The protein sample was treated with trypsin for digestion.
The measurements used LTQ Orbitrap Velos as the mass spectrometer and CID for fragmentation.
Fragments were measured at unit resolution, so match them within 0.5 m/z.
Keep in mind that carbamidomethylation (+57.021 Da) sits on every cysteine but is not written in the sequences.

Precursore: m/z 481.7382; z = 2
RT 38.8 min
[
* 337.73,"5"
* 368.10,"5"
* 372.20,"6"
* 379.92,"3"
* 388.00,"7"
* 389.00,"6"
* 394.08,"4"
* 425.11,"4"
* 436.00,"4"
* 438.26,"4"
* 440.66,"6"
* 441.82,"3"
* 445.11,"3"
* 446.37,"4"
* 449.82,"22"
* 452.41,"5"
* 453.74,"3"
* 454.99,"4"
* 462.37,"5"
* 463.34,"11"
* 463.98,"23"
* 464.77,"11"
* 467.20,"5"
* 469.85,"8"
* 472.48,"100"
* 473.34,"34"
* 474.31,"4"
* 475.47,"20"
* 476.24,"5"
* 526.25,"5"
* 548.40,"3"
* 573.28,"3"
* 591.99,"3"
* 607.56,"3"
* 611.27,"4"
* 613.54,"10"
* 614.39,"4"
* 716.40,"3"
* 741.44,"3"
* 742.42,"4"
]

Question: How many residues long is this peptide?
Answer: Residue count: 8.

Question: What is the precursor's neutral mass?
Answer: The calculation (m/z − 1.00728) × 2 returns 961.462 Da.

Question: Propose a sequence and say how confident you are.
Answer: ANWKNSDK - firm

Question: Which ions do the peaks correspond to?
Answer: 472.48 prec-H2O(2+), 463.34 y4, 372.20 b3, 573.28 y5-H2O

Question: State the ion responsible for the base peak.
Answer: The peak at m/z 472.48 is prec-H2O(2+): the whole peptide after loss of water.

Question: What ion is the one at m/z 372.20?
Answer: Ion b3 is the peak at m/z 372.20: the first 3 residues (ANW), charge 1+.

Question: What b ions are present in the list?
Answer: b3.

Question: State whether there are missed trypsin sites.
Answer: 1, located after K4.